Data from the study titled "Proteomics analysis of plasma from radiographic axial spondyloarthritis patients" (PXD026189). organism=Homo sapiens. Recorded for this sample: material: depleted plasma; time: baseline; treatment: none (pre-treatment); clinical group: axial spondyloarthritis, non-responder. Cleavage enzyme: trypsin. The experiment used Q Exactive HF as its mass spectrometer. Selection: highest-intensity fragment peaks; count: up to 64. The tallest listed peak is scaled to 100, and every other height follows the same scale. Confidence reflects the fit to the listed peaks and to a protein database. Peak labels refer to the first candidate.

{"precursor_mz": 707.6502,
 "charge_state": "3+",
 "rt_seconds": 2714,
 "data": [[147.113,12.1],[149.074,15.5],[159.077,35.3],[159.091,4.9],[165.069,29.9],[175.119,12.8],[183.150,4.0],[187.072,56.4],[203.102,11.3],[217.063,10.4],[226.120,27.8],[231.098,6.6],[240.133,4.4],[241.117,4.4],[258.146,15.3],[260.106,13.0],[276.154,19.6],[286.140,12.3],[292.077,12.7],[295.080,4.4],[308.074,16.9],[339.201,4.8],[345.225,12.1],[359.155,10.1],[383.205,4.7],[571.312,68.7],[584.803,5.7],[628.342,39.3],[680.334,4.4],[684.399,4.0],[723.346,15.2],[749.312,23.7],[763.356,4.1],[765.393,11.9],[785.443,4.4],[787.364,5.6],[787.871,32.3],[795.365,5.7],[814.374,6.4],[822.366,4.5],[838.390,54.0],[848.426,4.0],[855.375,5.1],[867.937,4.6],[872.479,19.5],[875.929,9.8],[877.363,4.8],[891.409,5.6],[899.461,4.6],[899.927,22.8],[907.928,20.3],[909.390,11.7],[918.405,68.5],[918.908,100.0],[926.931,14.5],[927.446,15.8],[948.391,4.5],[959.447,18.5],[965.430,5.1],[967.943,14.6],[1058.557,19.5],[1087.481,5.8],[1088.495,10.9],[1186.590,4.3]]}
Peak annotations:
147.113: y1
159.077: a2
159.091: imm W
187.072: b2
203.102: y3++
258.146: a3
276.154: y2
286.140: b3
723.346: y12++
749.312: y6
787.871: y13++
838.390: y14++
918.405: y15++
918.908: y15++ iso1
959.447: y8
967.943: y16++
Top candidate: DAVC[Carbamidomethyl]TESGWRPLPSC[Carbamidomethyl]EEK
Confidence: 0.99
PTMs: carbamidomethylation on C4 and carbamidomethylation on C15
Formula: C88H137N25O32S2
Monoisotopic mass: 2119.9303 Da
Mass error: -0.7 ppm
Explained intensity: 47%
Bond coverage: 10 of 17
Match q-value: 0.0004
Observed mass: 2119.929 Da
Termini: one end was not made by the enzyme